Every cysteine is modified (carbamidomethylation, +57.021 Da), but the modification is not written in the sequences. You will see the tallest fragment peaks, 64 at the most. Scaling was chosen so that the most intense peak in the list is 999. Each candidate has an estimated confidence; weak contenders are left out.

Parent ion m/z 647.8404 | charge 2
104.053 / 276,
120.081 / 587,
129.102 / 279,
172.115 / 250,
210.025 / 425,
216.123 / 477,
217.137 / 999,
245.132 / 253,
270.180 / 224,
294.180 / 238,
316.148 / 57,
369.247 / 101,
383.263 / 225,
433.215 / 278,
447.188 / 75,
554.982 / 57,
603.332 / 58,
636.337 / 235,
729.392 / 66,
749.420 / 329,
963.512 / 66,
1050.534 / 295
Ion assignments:
104.053: imm. M
120.081: imm. F
129.102: y1-H2O
217.137: a2
245.132: b2
270.180: internal VLG
294.180: y2
316.148: internal LSD
447.188: b4
636.337: y6
749.420: y7
963.512: y9
1050.534: y10
Call: MLSDVLGADVFK - 99%
Mods: none
Elemental formula: C58H95N13O18S
Matched intensity: 67%

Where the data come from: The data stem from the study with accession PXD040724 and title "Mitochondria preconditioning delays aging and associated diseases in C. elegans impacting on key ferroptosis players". Sample: Caenorhabditis elegans. The study asks whether mild iron depletion, through frataxin silencing or the iron chelator bipyridine, protects C. elegans against hypoxia-, age- and proteotoxicity-induced neuromuscular decline, possibly by counteracting ferroptosis. Proteomics of worm lysates was used to examine the mechanism. Recorded for this sample: material: whole worms; extract: tryptic digest of worm lysate. Protease: trypsin. Instrument = Q Exactive.